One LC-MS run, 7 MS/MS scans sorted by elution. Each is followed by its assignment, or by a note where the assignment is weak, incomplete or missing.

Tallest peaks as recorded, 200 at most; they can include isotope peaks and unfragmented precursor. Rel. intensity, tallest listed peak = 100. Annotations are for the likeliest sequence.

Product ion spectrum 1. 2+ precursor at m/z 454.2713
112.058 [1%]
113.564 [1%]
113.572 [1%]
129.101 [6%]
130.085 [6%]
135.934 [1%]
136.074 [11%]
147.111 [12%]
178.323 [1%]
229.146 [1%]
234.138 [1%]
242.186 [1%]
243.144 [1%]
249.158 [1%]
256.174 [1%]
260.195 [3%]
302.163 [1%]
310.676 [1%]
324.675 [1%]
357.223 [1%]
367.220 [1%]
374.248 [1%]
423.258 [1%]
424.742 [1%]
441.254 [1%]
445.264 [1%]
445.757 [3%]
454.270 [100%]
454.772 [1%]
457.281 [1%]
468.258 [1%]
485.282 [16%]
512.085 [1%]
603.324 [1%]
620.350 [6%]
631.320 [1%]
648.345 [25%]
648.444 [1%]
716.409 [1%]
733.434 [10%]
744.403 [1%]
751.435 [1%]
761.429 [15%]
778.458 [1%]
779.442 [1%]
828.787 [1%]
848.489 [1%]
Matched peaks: y1 +K (147.111) | y2 +I (260.195) | y3 +Y (423.258) | y6 +VTQ (751.435) | b2 +RV (256.174) | b3 +T (357.223) | b4 +Q (485.282) | b4²⁺ (243.144) | b5 +Y (648.345) | b5²⁺ (324.675) | b6 +I (761.429) | y1-H2O (129.101) | y1-NH3 (130.085) | y2-H2O (242.186) | b4-NH3 (468.258) | b4-H2O²⁺ (234.138) | b5-NH3 (631.320) | b6-NH3 (744.403) | a5 (620.350) | a6 (733.434) | precursor-H2O²⁺ (445.264) | precursor-NH3²⁺ (445.757) | precursor²⁺ (454.270) | Imm-Y (136.074) | precursor²⁺ isotope (454.772)
Suggested sequence: RVTQYIK (90%)
Chemical formula: C41H70N12O11 | Precursor mass error: -0.7 ppm | Measured neutral mass: 906.528 Da | Stretches of unproven order: none

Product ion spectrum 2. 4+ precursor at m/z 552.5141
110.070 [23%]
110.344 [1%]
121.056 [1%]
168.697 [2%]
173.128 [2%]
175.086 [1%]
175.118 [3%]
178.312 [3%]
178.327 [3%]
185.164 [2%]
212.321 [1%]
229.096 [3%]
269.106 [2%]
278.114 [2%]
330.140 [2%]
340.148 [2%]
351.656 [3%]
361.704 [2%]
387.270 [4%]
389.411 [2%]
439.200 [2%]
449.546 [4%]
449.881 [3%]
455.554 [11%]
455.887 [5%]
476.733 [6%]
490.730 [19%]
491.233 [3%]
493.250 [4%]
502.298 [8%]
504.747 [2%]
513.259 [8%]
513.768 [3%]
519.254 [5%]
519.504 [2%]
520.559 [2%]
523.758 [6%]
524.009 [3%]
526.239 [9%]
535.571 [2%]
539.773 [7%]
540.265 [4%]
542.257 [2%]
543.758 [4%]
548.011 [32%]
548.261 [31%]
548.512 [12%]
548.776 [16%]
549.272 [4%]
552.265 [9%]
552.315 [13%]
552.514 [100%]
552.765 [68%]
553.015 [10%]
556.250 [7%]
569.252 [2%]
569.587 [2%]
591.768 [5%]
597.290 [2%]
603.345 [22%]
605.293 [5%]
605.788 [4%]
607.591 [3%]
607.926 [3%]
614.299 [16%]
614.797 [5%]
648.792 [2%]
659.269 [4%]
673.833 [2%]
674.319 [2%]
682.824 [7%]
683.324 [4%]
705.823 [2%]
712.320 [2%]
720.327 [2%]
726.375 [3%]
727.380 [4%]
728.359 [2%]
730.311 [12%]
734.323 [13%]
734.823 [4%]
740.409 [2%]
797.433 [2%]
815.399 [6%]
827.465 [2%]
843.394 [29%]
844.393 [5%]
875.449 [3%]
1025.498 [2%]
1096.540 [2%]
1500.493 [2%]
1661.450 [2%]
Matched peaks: y1 +R (175.118) | y3 +IV (387.270) | y4 +D (502.298) | y5 +T (603.345) | y6 +H (740.409) | y7 +G (797.433) | y10 +GGN (1025.498) | y10²⁺ (513.259) | y11 +A (1096.540) | y11²⁺ (548.776) | y12²⁺ +M (614.299) | y13²⁺ +H (682.824) | y13³⁺ (455.554) | y14³⁺ +L (493.250) | y20⁴⁺ (523.758) | b6 (659.269) | b6²⁺ (330.140) | b7 +A (730.311) | b8 +L (843.394) | b9²⁺ +H (490.730) | b10²⁺ +M (556.250) | b11²⁺ +A (591.768) | b13²⁺ +GG (648.792) | b15²⁺ +NG (734.323) | b16³⁺ +H (535.571) | b17³⁺ +T (569.252) | b18³⁺ +D (607.591) | y6-H2O²⁺ (361.704) | y10-NH3²⁺ (504.747) | y11-H2O²⁺ (539.773) | y11-NH3²⁺ (540.265) | y12-H2O²⁺ (605.293) | y13-NH3²⁺ (674.319) | a8 (815.399) | precursor-H2O⁴⁺ (548.011) | precursor-NH3⁴⁺ (548.261) | precursor⁴⁺ (552.514) | int HM (269.106) | Imm-H (110.070) | y13³⁺ isotope (455.887) | b9²⁺ isotope (491.233) | y20⁴⁺ isotope (524.009) | precursor-NH3⁴⁺ isotope (548.512) | precursor⁴⁺ isotope (552.765) | precursor⁴⁺ 2nd isotope (553.015) | b17³⁺ isotope (569.587) | b18³⁺ isotope (607.926) | y12²⁺ isotope (614.797) | y13²⁺ isotope (683.324) | b15²⁺ isotope (734.823) | b8 isotope (844.393)
Suggested sequence: DDRGNTALHMAGGNGHTDIVR (99%)
Chemical formula: C88H143N33O32S | Precursor mass error: -1.1 ppm | Measured neutral mass: 2206.027 Da | Stretches of unproven order: D2-T6, I19-V20

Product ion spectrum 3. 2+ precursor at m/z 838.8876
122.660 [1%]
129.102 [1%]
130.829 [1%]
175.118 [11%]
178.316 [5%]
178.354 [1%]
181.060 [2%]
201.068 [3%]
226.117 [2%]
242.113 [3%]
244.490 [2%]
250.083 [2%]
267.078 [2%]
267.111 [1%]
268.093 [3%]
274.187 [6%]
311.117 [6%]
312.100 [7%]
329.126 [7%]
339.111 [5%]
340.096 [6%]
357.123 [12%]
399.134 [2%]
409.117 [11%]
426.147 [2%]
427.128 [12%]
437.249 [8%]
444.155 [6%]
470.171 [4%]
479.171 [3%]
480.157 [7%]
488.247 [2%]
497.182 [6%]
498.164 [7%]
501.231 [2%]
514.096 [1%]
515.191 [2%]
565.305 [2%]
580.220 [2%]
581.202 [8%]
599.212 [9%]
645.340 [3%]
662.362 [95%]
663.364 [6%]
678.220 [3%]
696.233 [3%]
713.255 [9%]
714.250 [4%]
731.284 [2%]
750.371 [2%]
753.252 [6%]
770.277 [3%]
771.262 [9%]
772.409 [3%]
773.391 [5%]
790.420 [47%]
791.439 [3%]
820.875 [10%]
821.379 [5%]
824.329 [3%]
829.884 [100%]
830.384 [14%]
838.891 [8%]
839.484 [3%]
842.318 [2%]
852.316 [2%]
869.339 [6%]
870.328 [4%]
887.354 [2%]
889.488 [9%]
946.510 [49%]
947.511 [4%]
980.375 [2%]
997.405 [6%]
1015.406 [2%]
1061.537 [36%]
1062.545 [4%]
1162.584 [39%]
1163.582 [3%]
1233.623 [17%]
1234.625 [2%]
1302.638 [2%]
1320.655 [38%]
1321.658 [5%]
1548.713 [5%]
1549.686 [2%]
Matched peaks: y1 +R (175.118) | y2 +V (274.187) | y3 +Y (437.249) | y4 +Q (565.305) | y5 +P (662.362) | y6 +Q (790.420) | y7 +V (889.488) | y8 +G (946.510) | y9 +D (1061.537) | y10 +T (1162.584) | y11 +A (1233.623) | y12 +S (1320.655) | y13 +C(+125.05) (1548.713) | b2 +QC(+125.05) (357.123) | b3 +S (444.155) | b4 +A (515.191) | b8 (887.354) | b9 +Q (1015.406) | y5-NH3 (645.340) | y6-NH3 (773.391) | y12-H2O (1302.638) | b2-H2O (339.111) | b2-NH3 (340.096) | b3-H2O (426.147) | b3-NH3 (427.128) | b4-H2O (497.182) | b4-NH3 (498.164) | b5-NH3 (599.212) | b6-H2O (713.255) | b7-H2O (770.277) | b7-NH3 (771.262) | b8-H2O (869.339) | b8-NH3 (870.328) | b9-H2O (997.405) | a2 (329.126) | precursor-H2O²⁺ (829.884) | precursor²⁺ (838.891) | int QP (226.117) | int PQYV (488.247) | y5 isotope (663.364) | precursor-H2O²⁺ isotope (830.384) | y8 isotope (947.511) | y9 isotope (1062.545) | y10 isotope (1163.582) | y11 isotope (1234.625) | y12 isotope (1321.658)
Suggested sequence: QC(+125.05)SATDGVQPQYVR (99%)
Chemical formula: C70H109N21O25S | Precursor mass error: -1.1 ppm | Measured neutral mass: 1675.761 Da | Stretches of unproven order: none

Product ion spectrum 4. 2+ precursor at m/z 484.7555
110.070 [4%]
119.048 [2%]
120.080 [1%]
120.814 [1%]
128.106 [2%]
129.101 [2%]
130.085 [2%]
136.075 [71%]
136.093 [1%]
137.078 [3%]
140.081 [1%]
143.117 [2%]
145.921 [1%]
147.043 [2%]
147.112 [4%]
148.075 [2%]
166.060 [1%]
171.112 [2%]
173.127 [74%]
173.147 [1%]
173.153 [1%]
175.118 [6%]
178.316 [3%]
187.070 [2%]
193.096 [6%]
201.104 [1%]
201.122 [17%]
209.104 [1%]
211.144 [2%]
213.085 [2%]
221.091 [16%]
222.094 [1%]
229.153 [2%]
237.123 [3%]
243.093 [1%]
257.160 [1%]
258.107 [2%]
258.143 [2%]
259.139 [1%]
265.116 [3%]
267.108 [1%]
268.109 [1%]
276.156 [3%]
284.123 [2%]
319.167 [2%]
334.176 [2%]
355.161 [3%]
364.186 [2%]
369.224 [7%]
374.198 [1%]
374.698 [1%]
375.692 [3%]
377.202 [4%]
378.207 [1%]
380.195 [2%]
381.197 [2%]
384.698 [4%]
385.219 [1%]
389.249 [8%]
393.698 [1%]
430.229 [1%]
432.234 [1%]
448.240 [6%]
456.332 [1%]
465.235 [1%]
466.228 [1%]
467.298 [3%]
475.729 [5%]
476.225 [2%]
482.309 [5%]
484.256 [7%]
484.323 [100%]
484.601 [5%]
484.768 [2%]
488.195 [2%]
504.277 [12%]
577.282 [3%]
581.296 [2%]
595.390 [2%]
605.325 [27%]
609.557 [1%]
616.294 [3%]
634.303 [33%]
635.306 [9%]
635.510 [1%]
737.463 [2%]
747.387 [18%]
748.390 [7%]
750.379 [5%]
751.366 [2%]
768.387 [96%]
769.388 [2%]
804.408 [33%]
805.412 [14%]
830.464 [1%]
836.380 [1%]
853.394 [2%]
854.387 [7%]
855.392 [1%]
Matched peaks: y1 +R (175.118) | y3 +IT (389.249) | y4 +D (504.277) | y5 +T (605.325) | y6 +Y (768.387) | y6²⁺ (384.698) | b2 +SI (201.122) | b3 +Y (364.186) | b4 +T (465.235) | y2-NH3 (259.139) | y6-H2O (750.379) | y6-NH3 (751.366) | y6-H2O²⁺ (375.692) | y7-H2O²⁺ (432.234) | a2 (173.127) | int YT-CO (237.123) | int YT (265.116) | Imm-Y (136.075) | Imm-Y isotope (137.078) | y6 isotope (769.388)
Suggested sequence: SIYTDITR (80%)
Measured neutral mass: 967.496 Da

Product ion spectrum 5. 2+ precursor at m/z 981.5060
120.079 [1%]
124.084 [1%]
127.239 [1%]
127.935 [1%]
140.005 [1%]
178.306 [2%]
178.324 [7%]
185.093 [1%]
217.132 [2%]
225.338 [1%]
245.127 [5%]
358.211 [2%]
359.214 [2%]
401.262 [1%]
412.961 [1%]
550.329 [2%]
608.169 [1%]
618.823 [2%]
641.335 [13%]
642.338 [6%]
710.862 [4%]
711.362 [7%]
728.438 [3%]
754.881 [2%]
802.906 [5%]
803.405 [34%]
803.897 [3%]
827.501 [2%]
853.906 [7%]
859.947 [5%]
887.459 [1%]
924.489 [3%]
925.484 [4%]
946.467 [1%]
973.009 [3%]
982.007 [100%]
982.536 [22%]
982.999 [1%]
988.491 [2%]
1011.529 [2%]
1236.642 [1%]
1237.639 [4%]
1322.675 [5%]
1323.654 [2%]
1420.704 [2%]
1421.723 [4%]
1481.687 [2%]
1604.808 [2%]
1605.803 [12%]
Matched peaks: y7 (641.335) | y10 +PSV (924.489) | y11 +S (1011.529) | y13 +PQ (1236.642) | y13²⁺ (618.823) | y14 +S (1323.654) | y15 +P (1420.704) | y15²⁺ (710.862) | y17 +PS (1604.808) | y17²⁺ (802.906) | b2 +FP (245.127) | b3 +I (358.211) | a2 (217.132) | precursor-NH3²⁺ (973.009) | Imm-F (120.079) | y7 isotope (642.338)
Suggested sequence: FPIPSPSPQSPSVPPSAGGR (90%)
Chemical formula: C88H136N24O27 | Precursor mass error: -1.6 ppm | Measured neutral mass: 1960.997 Da | Stretches of unproven order: F1-P2, P4-S5, P8-Q9, P11-V13, P14-R20

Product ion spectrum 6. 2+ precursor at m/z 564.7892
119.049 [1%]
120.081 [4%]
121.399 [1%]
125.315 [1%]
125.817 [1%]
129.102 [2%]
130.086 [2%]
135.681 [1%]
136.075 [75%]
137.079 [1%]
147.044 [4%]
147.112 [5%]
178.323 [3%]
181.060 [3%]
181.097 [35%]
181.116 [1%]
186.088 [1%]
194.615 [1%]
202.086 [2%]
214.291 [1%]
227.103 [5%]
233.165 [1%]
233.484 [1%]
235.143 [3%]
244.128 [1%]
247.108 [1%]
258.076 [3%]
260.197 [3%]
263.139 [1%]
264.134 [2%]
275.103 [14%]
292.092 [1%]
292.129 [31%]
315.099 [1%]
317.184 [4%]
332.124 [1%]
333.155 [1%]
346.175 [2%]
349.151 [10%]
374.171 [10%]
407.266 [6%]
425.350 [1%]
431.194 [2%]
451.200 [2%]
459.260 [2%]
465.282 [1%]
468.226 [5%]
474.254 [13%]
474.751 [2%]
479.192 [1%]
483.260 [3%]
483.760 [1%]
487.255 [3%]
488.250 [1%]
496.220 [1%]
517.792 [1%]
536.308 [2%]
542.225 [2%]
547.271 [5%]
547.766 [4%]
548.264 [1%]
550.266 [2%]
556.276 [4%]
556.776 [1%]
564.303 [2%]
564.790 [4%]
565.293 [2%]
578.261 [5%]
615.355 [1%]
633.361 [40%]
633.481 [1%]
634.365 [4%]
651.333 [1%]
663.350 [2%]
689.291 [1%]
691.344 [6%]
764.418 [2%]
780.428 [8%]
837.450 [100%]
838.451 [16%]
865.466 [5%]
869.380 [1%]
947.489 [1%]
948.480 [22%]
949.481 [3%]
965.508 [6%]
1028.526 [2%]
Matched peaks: y1 +K (147.112) | y2 +I (260.197) | y3 +F (407.266) | y4 +E (536.308) | y5 +P (633.361) | y5²⁺ (317.184) | y6 +F (780.428) | y7 +G (837.450) | y8 +Q (965.508) | y8²⁺ (483.260) | b2 +YQ (292.129) | b3 +G (349.151) | b4 +F (496.220) | b7 +PEF (869.380) | y1-H2O (129.102) | y1-NH3 (130.086) | y5-H2O (615.355) | y8-NH3 (948.480) | y8-H2O²⁺ (474.254) | b2-NH3 (275.103) | b3-NH3 (332.124) | b4-NH3 (479.192) | a2 (264.134) | a4 (468.226) | precursor-NH3²⁺ (556.276) | precursor²⁺ (564.790) | int QG (186.088) | int PE (227.103) | int QGF (333.155) | int FPE (374.171) | int GFPE (431.194) | int PEFI (487.255) | Imm-F (120.081) | Imm-Y (136.075) | Imm-Y isotope (137.079) | y8²⁺ isotope (483.760) | precursor-NH3²⁺ isotope (556.776) | precursor²⁺ isotope (565.293) | y5 isotope (634.365) | y7 isotope (838.451) | y8-NH3 isotope (949.481)
Suggested sequence: YQGFPEFIK (99%)
Chemical formula: C56H77N11O14 | Precursor mass error: -1.2 ppm | Measured neutral mass: 1127.564 Da | Stretches of unproven order: none
Probable second peptide in the scan: VYTLFLDEK/2 at m/z 564.30, with b2 (263.139) | y5 (651.333) | y6 (764.418) | y7 (865.466) | y8 (1028.526)

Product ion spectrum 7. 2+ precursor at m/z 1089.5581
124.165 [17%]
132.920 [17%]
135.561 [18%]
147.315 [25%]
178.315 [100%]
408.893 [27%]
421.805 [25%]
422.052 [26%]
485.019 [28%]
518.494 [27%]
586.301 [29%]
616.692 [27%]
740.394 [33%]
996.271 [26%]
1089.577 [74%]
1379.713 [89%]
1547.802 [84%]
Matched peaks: y7 (740.394) | y14 (1379.713) | y16 +PA (1547.802)
Suggested sequence: MLDLASPAPSPSLSAPTPNSPK (60%)
Measured neutral mass: 2177.102 Da

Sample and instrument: The study's record names Yarrowia lipolytica and Rhodotorula toruloides. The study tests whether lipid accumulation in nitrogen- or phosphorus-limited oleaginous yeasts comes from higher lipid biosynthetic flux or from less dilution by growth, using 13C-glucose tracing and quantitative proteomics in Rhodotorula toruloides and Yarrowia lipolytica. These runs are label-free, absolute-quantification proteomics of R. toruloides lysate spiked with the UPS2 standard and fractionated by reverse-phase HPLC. Sample details: strain: IFO0880; material: cells; method: label-free data-dependent acquisition, Orbitrap Fusion Lumos. Proteins were digested with trypsin. Precursor fragmentation: HCD.